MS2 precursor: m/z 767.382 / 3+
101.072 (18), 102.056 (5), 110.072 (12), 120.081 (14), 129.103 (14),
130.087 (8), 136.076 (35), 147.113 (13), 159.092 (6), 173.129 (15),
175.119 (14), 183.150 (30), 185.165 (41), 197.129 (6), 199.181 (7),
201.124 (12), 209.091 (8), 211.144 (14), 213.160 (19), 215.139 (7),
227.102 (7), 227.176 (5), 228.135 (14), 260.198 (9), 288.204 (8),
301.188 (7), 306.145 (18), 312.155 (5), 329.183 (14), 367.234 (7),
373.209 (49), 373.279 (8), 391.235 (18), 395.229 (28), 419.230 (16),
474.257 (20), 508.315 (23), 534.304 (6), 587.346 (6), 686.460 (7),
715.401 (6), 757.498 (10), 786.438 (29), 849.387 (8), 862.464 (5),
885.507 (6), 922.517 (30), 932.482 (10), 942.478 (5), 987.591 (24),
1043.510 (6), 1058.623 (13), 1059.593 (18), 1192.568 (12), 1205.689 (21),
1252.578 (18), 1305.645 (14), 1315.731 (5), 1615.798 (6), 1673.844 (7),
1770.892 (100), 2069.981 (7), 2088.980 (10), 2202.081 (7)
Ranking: {"VLEDDIHATEEYVAQLTPEK": "99%"}
Modified residues: none
Observed mass: 2299.124 Da
Stretches of unproven order: V1-L2, E3-I6, H7-E11, P18-E19
Peak labels: imm. Q at 101.072; imm. E at 102.056; imm. H at 110.072; y1-H2O at 129.103; y1-NH3 at 130.087; imm. Y at 136.076; y1 at 147.113; a2 at 185.165; b2 at 213.160; y3 at 373.209; y4 at 474.257; y5 at 587.346; y6 at 715.401; y7 at 786.438; y8 at 885.507; b11 at 1252.578; y14 at 1615.798; y18-H2O at 2069.981

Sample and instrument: Organism: Trypanosoma brucei. Proteolysis: trypsin. Spectrometer: Q Exactive. Fragments with a clear isotope pattern were recalculated as singly charged ions.